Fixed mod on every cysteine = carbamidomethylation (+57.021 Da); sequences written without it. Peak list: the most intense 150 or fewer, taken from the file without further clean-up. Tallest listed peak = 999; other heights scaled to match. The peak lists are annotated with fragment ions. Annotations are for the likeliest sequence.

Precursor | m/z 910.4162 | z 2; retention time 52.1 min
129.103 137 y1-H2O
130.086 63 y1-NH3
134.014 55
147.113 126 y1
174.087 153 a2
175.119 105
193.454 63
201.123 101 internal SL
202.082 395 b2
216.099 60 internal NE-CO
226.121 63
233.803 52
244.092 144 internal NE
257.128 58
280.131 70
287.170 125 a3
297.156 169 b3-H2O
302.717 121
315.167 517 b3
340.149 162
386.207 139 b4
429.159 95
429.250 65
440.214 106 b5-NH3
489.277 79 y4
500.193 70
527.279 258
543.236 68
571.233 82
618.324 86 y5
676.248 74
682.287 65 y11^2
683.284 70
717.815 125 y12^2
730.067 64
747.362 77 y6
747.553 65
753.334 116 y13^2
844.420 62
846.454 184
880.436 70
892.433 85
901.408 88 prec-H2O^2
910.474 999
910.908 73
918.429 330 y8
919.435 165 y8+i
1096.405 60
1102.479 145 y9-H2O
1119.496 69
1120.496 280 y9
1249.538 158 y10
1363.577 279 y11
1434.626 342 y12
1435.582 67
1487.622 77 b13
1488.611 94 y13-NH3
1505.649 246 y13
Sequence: NSLAANEW(ox)GNEEREGK - 90%
Chemical formula: C74H114N24O30; Precursor error: +2.5 ppm; Backbone bonds with an ion: 12 of 15; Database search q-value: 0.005

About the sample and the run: The study covers Caenorhabditis elegans and Homo sapiens. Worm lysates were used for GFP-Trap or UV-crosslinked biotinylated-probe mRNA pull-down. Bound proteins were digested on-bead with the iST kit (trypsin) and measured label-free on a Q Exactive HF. Enzyme used for proteolysis: trypsin. Instrument = Q Exactive HF; fragmentation = HCD.